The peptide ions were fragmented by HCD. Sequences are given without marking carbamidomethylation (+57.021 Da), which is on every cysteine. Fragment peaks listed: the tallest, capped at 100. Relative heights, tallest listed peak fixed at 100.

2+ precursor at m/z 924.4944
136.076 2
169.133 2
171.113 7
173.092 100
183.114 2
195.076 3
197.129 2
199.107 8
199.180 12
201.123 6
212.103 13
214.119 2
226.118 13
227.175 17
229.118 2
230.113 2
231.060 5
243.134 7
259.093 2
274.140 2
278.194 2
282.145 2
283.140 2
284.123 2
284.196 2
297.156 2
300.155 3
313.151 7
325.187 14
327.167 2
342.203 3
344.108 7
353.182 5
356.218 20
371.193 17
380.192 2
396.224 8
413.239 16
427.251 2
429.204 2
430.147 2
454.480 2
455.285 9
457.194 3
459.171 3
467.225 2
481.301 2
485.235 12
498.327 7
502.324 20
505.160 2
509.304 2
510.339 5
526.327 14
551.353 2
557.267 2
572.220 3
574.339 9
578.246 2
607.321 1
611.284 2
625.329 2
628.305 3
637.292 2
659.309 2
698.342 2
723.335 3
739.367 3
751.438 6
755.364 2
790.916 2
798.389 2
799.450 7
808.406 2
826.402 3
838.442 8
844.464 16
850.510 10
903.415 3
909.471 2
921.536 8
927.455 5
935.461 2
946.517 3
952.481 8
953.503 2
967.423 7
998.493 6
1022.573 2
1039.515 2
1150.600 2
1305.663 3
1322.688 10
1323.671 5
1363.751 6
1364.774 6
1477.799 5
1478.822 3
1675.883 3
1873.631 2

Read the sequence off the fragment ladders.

The uncharged mass of the precursor at m/z 924.4944 (2+) is 1846.974 Da.

y series | from C-terminus | start H2O + H+ (19.018):
y2 173.092: +154.074 = a mass that would fit G + P
y3 274.140: +101.048 = T
y4 371.193: +97.053 = P
y5 485.235: +114.042 = N
y7 698.342: +213.107 = a mass that would fit G + R, or N + V
y8 826.402: +128.060 = Q
y9 927.455: +101.053 = T
y10 998.493: +71.038 = A
y ion 1322.688: +324.195 = a gap, left open
Subtracting the last y ion from MH+: 525.29 = a gap, left open

Reading from the N-terminal end, the b series starts at a proton (1.007):
b2 227.175: +226.168 = tentatively L/I + L/I
b3 356.218: +129.043 = E
b4 455.285: +99.067 = V
b5 526.327: +71.042 = A
b7 751.438: +225.111 = a mass that would fit P + Q
b8 850.510: +99.072 = V
b9 921.536: +71.026 = A
b10 1022.573: +101.037 = T
b ion 1363.751: +341.178 = a gap, left open
b ion 1477.799: +114.048 = N
b ion 1675.883: +198.084 = a mass that would fit P + T
MH+ - H2O - last b ion: 154.09 = a mass that would fit G + P

The steps fix {226.168}EVA{225.111}VATQ{213.107}NPT{154.074}, where a mass stands for residues that they leave open.

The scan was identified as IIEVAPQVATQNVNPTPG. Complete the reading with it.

226.168 = II (calculated 226.168)
225.111 = PQ (calculated 225.111)
213.107 = NV (calculated 213.111)
154.074 = PG (calculated 154.074)
Calculated mass 1846.979 Da; observed 1846.974 Da.

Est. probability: 0.99
Peak identities: internal-VA = 171.113; y2 = 173.092; internal-PT = 199.107; a2 = 199.180; internal-EV-28 = 201.123; internal-NP = 212.103; internal-NV = 214.119; internal-PQ = 226.118; b2 = 227.175; internal-EV = 229.118; internal-TQ = 230.113; internal-IE = 243.134; y3 = 274.140; internal-EVA-18 = 282.145; internal-APQ = 297.156; internal-EVA = 300.155; internal-NPT = 313.151; internal-PQV = 325.187; internal-IEV = 342.203; y4-18 = 353.182; b3 = 356.218; y4 = 371.193; internal-VAPQ = 396.224; internal-IEVA = 413.239; b4 = 455.285; y5-18 = 467.225; y5 = 485.235; a5 = 498.327; b5 = 526.327; internal-PQVATQ = 625.329; y7 = 698.342; b7 = 751.438; y8-18 = 808.406; y8 = 826.402; b8 = 850.510; b9 = 921.536; y9 = 927.455; y10 = 998.493; b10 = 1022.573; y13-17 = 1305.663; y13 = 1322.688; b13 = 1363.751; b14 = 1477.799; b16 = 1675.883